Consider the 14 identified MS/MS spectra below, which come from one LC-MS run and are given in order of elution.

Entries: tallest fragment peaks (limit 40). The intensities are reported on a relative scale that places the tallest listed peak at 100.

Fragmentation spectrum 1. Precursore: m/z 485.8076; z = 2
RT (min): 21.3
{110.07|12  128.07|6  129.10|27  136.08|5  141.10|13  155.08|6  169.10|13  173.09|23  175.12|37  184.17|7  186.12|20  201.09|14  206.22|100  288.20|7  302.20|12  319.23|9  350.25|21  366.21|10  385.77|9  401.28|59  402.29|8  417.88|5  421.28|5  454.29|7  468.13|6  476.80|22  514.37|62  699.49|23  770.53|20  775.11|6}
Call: AEGAKLLIR
Certainty: 0.90
Could also be: AEAGKLLIR (0.10)
Mass error: +3.6 ppm
From protein: Glycosyl transferase family 1 domain-containing protein (PFDSM3638_03900, A0A5C0XP59)
Assignments, assuming the first: 173.09 a2; 175.12 y1; 201.09 b2; 288.20 y2; 385.77 y7²⁺; 401.28 y3; 476.80 p-H2O²⁺; 514.37 y4; 770.53 y7

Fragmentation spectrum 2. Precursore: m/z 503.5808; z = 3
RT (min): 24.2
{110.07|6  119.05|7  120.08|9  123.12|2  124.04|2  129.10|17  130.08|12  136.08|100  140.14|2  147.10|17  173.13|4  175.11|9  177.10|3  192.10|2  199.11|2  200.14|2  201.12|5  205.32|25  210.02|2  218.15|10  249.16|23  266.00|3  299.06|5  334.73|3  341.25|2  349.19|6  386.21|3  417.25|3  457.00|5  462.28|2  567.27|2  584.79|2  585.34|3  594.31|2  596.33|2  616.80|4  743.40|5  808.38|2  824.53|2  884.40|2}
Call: YLGM[Oxidation]DNHTVIMAK
Certainty: 0.90
Mass error: +2.8 ppm
Assignments: 110.07 immonium H; 129.10 y1-H2O; 130.08 y1-NH3; 136.08 immonium Y; 200.14 y2-H2O; 201.12 y2-NH3; 218.15 y2; 249.16 a2; 349.19 y3; 462.28 y4; 584.79 y11-CH4SO²⁺; 616.80 y11²⁺

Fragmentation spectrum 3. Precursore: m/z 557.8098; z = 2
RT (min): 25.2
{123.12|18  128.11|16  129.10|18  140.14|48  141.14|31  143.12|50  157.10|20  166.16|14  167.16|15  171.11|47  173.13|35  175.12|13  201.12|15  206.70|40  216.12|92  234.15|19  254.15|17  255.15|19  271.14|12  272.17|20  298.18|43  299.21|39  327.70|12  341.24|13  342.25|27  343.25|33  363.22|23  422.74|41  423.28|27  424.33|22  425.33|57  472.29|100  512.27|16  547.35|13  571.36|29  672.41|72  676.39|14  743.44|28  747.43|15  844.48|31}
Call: VGNPAETLVSK
Certainty: 0.99
Mass error: +1.8 ppm
From protein: Small ribosomal subunit protein uS3 (rps3, Q8U004)
Assignments: 129.10 a2; 157.10 b2; 234.15 y2; 271.14 b3; 422.74 y8²⁺; 547.35 y5; 676.39 y6; 747.43 y7; 844.48 y8

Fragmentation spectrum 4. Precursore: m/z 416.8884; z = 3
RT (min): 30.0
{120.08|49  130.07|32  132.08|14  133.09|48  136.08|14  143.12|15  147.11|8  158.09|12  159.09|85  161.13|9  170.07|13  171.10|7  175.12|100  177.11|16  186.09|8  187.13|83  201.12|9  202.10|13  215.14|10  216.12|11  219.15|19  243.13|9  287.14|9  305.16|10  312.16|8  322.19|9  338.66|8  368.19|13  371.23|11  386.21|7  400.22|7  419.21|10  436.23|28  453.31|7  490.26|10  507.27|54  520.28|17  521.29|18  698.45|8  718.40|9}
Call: QSLGLGWANFR
Certainty: 0.99
Mass error: +1.8 ppm
From protein: DNA-directed RNA polymerase subunit beta (PF1564, Q8U0M3)
Assignments: 120.08 immonium F; 158.09 y1-NH3; 159.09 immonium W; 175.12 y1; 186.09 internal AN; 201.12 internal SL; 305.16 y2-NH3; 312.16 b3-NH3; 322.19 y2; 338.66 y5-NH3²⁺; 368.19 b4-H2O; 371.23 internal SLGL; 419.21 y3-NH3; 436.23 y3; 507.27 y4

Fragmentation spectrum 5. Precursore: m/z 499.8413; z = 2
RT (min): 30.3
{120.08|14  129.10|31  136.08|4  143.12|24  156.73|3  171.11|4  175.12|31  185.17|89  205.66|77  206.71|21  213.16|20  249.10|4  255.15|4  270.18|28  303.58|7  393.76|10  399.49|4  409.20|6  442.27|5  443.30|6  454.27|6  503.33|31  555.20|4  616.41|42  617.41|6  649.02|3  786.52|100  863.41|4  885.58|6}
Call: LVGIISIKR
Certainty: 0.99
Mass error: +3.2 ppm
From protein: CBS domain-containing protein (PFDSM3638_09190, A0A5C0XRM8)
Assignments: 143.12 internal GI-CO; 171.11 internal GI; 175.12 y1; 185.17 a2; 213.16 b2; 270.18 b3; 393.76 y7²⁺; 443.30 y8²⁺; 503.33 y4; 616.41 y5; 786.52 y7

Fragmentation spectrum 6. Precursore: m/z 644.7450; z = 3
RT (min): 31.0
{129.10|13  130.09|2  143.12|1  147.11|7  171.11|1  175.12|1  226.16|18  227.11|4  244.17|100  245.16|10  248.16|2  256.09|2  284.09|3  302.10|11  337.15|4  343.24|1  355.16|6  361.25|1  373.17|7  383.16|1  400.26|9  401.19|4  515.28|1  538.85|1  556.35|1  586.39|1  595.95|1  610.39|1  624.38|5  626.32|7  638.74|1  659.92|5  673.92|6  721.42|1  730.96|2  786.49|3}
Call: VRRPLIIVENGVPKLTK
Certainty: 0.90
Mass error: +4.5 ppm
From protein: DNA-directed RNA polymerase subunit beta (PF1564, Q8U0M3)
Assignments: 129.10 y1-H2O; 147.11 y1; 248.16 y2; 343.24 y6²⁺; 361.25 y3; 538.85 b9²⁺; 586.39 y5; 624.38 b11²⁺; 638.74 p-H2O³⁺; 673.92 b12²⁺; 786.49 b14²⁺

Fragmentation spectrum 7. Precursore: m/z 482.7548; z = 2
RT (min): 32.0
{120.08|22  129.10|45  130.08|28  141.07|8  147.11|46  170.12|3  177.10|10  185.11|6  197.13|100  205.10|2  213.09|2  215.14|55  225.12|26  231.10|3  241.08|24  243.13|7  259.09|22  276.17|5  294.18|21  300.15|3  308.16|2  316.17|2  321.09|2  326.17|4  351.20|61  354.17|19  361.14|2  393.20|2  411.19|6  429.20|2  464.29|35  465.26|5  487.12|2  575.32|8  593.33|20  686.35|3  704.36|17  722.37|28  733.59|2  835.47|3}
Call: ELEELGFK
Certainty: 0.99
Mass error: +3.9 ppm
From protein: DNA-directed RNA polymerase subunit beta (PF1564, Q8U0M3)
Assignments: 120.08 immonium F; 147.11 y1; 177.10 internal GF-CO; 205.10 internal GF; 215.14 a2; 225.12 b2-H2O; 231.10 internal EE-CO; 241.08 internal EE-H2O; 243.13 b2; 259.09 internal EE; 276.17 y2-H2O; 294.18 y2; 300.15 internal ELG; 351.20 y3; 354.17 b3-H2O; 464.29 y4; 575.32 y5-H2O; 593.33 y5; 704.36 y6-H2O; 722.37 y6

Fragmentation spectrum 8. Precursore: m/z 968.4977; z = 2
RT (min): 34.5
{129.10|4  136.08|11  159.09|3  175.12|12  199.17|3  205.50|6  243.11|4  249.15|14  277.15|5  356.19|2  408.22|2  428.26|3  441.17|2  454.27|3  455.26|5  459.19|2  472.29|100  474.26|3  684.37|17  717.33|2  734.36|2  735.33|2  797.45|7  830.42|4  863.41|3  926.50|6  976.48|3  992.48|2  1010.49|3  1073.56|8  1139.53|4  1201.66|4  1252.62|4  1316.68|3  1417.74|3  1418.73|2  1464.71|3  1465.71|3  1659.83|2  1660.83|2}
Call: YLGGQTDKFEIPDPTVR
Certainty: 0.99
Mass error: +3.6 ppm
From protein: DNA-directed RNA polymerase subunit beta (PF1564, Q8U0M3)
Assignments: 136.08 immonium Y; 175.12 y1; 243.11 internal GGQ; 277.15 b2; 356.19 internal LGGQ; 454.27 y4-H2O; 455.26 y4-NH3; 472.29 y4; 684.37 y6; 717.33 b7-H2O; 735.33 b7; 797.45 y7; 830.42 y15²⁺; 863.41 b8; 926.50 y8; 992.48 b9-H2O; 1010.49 b9; 1073.56 y9; 1139.53 b10; 1201.66 y10; 1252.62 b11; 1316.68 y11; 1417.74 y12; 1464.71 b13; 1465.71 b13+i; 1659.83 y15; 1660.83 y15+i

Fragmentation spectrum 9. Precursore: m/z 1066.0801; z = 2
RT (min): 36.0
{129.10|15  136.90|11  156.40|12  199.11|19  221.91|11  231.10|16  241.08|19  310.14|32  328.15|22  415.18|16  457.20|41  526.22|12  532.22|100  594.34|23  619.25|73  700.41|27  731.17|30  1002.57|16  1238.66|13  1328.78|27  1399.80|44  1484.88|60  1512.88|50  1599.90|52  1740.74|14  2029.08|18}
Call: YGKIVIRGDNVLAISPTEEG
Certainty: 0.90
Mass error: +6.4 ppm
From protein: Putative snRNP Sm-like protein (PF1542, Q8U0P4)
Assignments: 199.11 internal PT; 231.10 internal TE; 310.14 internal PTE-H2O; 328.15 internal PTE; 415.18 internal SPTE; 532.22 y5; 619.25 y6; 700.41 b13²⁺; 1002.57 b9; 1328.78 b12; 1399.80 b13; 1512.88 b14; 1599.90 b15

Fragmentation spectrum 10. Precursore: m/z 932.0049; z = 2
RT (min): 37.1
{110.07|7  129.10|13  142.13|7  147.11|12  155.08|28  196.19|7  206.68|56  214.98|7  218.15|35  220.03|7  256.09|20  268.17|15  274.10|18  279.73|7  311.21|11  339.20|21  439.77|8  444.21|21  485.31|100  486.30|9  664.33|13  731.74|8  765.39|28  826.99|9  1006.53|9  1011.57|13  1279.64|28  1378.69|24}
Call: DSAVAAVTHGADLAVPGIAK
Certainty: 0.90
Mass error: +2.9 ppm
From protein: Probable tRNA pseudouridine synthase B (truB, Q7LWY0)
Assignments: 110.07 immonium H; 129.10 y1-H2O; 147.11 y1; 155.08 internal PG; 218.15 y2; 256.09 b3-H2O; 268.17 internal AVP; 274.10 b3; 339.20 internal PGIA; 444.21 b5; 485.31 y5; 1011.57 y11; 1279.64 b14; 1378.69 b15

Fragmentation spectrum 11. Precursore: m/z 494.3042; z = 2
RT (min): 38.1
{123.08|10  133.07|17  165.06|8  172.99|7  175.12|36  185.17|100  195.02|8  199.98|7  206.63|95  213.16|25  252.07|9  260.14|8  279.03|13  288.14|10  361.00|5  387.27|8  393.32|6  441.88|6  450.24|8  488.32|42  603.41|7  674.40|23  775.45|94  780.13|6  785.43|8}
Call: VITWTIVR
Certainty: 0.99
Mass error: +2.6 ppm
From protein: DUF35 domain-containing scaffold protein (acaC, Q51796)
Assignments: 175.12 y1; 185.17 a2; 213.16 b2; 260.14 internal TW-CO; 288.14 internal TW; 387.27 y3; 488.32 y4; 674.40 y5; 775.45 y6

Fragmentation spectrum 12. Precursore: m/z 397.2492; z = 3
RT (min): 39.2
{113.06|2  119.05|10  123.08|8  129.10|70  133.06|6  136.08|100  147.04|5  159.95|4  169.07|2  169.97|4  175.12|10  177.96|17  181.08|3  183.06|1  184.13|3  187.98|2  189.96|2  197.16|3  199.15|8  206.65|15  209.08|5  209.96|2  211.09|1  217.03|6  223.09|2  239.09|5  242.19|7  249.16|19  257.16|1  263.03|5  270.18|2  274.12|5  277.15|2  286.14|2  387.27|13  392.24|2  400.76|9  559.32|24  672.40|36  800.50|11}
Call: YLLKIGDLVR
Certainty: 0.99
Mass error: +2.3 ppm
From protein: DNA-directed RNA polymerase subunit Rpo7 (rpo7, Q8U439)
Assignments: 136.08 immonium Y; 175.12 y1; 242.19 internal LK; 249.16 a2; 257.16 y2-NH3; 277.15 b2; 286.14 internal IGD; 387.27 y3; 392.24 y7-NH3²⁺; 400.76 y7²⁺; 559.32 y5; 672.40 y6; 800.50 y7

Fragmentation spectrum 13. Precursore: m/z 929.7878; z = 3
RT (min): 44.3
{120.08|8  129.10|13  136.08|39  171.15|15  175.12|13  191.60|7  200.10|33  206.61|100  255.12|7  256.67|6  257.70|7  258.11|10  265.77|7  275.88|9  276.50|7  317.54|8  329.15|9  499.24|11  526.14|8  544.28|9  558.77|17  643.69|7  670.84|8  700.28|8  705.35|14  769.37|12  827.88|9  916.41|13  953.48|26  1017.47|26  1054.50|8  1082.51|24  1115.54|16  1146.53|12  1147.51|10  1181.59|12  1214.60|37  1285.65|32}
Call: VVENRPQEYVAQEVETFYNM[Oxidation]GIR
Certainty: 0.90
Mass error: +2.9 ppm
From protein: Oxidative cyclase (PF0041, Q8U4N9)
Assignments: 120.08 immonium F; 136.08 immonium Y; 171.15 a2; 175.12 y1; 769.37 y6; 953.48 y8-CH4SO; 1017.47 y8; 1082.51 b18-H2O²⁺; 1115.54 b9; 1146.53 y9; 1181.59 y10-CH4SO; 1214.60 b10; 1285.65 b11

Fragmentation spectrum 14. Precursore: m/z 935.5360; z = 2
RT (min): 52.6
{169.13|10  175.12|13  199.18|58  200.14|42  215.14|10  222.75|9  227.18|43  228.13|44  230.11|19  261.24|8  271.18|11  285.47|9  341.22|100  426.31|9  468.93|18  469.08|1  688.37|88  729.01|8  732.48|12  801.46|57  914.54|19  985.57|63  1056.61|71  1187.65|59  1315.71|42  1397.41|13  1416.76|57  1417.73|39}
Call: ILNITQMAALLGQQSIR
Certainty: 0.99
Mass error: +3.7 ppm
Assignments: 175.12 y1; 199.18 a2; 200.14 internal LN-CO; 227.18 b2; 228.13 internal LN; 230.11 internal TQ; 341.22 b3; 688.37 y6; 801.46 y7; 914.54 y8; 985.57 y9; 1056.61 y10; 1187.65 y11; 1315.71 y12; 1416.76 y13

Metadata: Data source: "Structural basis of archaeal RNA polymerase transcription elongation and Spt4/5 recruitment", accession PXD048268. The biological material was derived from Pyrococcus furiosus. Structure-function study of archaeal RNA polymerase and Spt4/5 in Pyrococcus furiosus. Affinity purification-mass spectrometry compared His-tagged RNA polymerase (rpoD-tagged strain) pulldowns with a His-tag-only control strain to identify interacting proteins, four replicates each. His-tag pulldown on MagneHis beads from lysed cells, acetone precipitation, SDS-PAGE with 23 gel slices, in-gel trypsin digestion, C18 nanoLC, Q Exactive HF DDA Top30; Mascot-merged results per lane. Experimental condition: material: His-tag affinity eluate from cell lysate; genotype: His-tagged rpoD (RNA polymerase subunit D); treatment: pulldown bait: His-tagged RNA polymerase; time: 12 hours growth; medium: half-strength SME with yeast extract, peptone, pyruvate; setting: 95 °C, anaerobic. Enzyme used for proteolysis: trypsin. MS/MS acquired on Q Exactive HF.